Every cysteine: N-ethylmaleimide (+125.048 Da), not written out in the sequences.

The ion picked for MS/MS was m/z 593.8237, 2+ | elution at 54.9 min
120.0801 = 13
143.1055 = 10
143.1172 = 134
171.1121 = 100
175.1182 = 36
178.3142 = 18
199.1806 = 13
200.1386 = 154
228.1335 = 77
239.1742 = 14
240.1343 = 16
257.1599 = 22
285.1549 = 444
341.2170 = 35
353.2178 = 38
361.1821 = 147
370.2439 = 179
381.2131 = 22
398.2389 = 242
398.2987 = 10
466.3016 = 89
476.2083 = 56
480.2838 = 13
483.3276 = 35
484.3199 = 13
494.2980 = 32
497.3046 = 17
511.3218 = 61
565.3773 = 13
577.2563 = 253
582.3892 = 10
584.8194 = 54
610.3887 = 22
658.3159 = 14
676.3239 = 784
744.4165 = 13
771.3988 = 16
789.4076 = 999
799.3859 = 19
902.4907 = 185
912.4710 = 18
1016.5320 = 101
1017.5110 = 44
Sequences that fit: {"GLNIIVTDGER": "high, 99%"}
Precursor error: -2.1 ppm | Matched intensity: 92% | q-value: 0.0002 | Neutral mass: 1185.633 Da | Cleavage: one end was not made by the enzyme | Residues whose order the peaks leave open: G1-L2, G9-E10
Annotated peaks: 789.41 (y7), 676.32 (y6), 285.15 (b3), 577.26 (y5), 398.24 (b4), 902.49 (y8), 370.24 (a4), 200.14 (int. LN-28), 361.18 (y3), 143.12 (a2), 1016.53 (y9), 171.11 (b2), 228.13 (int. LN), 511.32 (b5), 476.21 (y4), 584.82 (parent-18^2), 175.12 (y1), 341.22 (int. LNI), 483.33 (a5), 494.30 (b5-17), 257.16 (a3), 381.21 (b4-17), 610.39 (b6), 771.40 (y7-18), 658.32 (y6-18)

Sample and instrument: The study's record names Yarrowia lipolytica and Rhodotorula toruloides. Sample conditions: strain: IFO0880; material: cells; method: label-free data-dependent acquisition, Orbitrap Fusion Lumos. The proteins were cleaved with trypsin. Fragmentation | HCD.